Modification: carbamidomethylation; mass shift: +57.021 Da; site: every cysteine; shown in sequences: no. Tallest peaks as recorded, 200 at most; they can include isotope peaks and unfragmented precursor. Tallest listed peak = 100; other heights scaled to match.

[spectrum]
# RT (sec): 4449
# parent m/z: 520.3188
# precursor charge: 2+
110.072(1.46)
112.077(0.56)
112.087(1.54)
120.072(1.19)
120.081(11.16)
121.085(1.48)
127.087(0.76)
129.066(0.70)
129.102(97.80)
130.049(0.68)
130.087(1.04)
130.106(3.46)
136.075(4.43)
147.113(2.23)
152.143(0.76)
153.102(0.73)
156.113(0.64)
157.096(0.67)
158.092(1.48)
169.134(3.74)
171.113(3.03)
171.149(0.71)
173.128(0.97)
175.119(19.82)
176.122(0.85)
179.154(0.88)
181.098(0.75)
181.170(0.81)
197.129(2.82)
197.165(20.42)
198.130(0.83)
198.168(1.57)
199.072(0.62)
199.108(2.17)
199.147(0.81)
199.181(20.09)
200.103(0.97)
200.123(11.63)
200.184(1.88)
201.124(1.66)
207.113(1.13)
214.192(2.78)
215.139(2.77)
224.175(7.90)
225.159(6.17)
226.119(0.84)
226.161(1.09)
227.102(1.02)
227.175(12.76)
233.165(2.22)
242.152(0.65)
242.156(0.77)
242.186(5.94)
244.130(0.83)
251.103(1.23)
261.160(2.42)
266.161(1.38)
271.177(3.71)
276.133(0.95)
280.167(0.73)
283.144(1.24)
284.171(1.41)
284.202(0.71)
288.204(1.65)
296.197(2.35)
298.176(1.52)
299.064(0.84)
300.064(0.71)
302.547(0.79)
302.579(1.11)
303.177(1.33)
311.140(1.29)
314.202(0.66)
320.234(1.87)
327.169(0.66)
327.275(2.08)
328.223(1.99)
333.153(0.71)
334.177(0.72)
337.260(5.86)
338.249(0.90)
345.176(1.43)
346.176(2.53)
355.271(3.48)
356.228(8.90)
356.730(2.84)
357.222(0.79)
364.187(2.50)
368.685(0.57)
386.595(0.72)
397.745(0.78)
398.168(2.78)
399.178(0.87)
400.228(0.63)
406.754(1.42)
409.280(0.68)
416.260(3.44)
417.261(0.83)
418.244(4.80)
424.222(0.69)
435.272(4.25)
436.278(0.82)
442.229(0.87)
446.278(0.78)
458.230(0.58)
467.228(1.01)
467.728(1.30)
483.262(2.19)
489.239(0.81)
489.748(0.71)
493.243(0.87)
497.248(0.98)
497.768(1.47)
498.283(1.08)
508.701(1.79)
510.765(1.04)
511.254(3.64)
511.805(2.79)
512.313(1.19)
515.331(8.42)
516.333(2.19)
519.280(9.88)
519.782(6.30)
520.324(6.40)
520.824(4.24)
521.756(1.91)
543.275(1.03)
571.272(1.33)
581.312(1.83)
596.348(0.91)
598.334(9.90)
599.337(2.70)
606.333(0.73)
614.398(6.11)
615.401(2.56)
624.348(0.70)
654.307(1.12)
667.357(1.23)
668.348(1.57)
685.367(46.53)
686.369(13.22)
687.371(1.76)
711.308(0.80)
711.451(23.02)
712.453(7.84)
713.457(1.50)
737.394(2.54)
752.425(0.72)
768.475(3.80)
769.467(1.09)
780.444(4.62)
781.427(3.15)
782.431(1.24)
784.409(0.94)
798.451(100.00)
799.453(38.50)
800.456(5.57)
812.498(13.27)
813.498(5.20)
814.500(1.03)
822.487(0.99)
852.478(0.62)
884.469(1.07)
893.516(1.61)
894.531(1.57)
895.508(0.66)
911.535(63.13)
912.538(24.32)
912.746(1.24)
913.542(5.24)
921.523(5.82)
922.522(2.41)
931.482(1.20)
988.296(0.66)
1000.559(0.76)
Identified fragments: [(175.119, "y1 +R"), (288.204, "y2 +I"), (435.272, "y3 +F"), (598.334, "y4 +Y"), (685.367, "y5 +S"), (798.451, "y6 +L"), (911.535, "y7 +L"), (242.186, "b2 +KL"), (355.271, "b3 +L"), (158.092, "y1-NH3"), (271.177, "y2-NH3"), (417.261, "y3-H2O"), (418.244, "y3-NH3"), (581.312, "y4-NH3"), (667.357, "y5-H2O"), (780.444, "y6-H2O"), (781.427, "y6-NH3"), (893.516, "y7-H2O"), (224.175, "b2-H2O"), (225.159, "b2-NH3"), (337.260, "b3-H2O"), (214.192, "a2"), (327.275, "a3"), (511.805, "parent-NH3++"), (173.128, "int LS-CO"), (199.181, "int LL-CO"), (201.124, "int LS"), (227.175, "int LL"), (233.165, "int FI-CO"), (251.103, "int SY"), (261.160, "int FI"), (283.144, "int YF-CO"), (311.140, "int YF"), (346.176, "int LSY-H2O"), (364.187, "int LSY"), (398.168, "int SYF"), (424.222, "int YFI"), (511.254, "int LSYF"), (112.087, "R-NH3 immonium"), (120.081, "F immonium"), (136.075, "Y immonium"), (121.085, "F immonium iso1"), (176.122, "y1 iso1"), (200.184, "int LL-CO iso1"), (226.161, "b2-NH3 iso1"), (436.278, "y3 iso1"), (599.337, "y4 iso1"), (686.369, "y5 iso1"), (687.371, "y5 iso2"), (782.431, "y6-NH3 iso1"), (799.453, "y6 iso1"), (800.456, "y6 iso2"), (912.538, "y7 iso1"), (913.542, "y7 iso2")]
Best candidate: KLLSYFIR
Estimated probability: 0.99
Lower-ranked matches: none in contention
Modified residues: none
Monoisotopic mass: 1038.6226 Da
Matched intensity: 56%
Bonds covered: 7 of 7
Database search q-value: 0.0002
Observed mass: 1038.623 Da

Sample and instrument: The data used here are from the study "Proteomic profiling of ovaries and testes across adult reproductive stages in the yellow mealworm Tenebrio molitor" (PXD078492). The sample comes from Tenebrio molitor. The digestion used trypsin. The peptide ions were fragmented by HCD; the mass spectrometer was Q Exactive HF.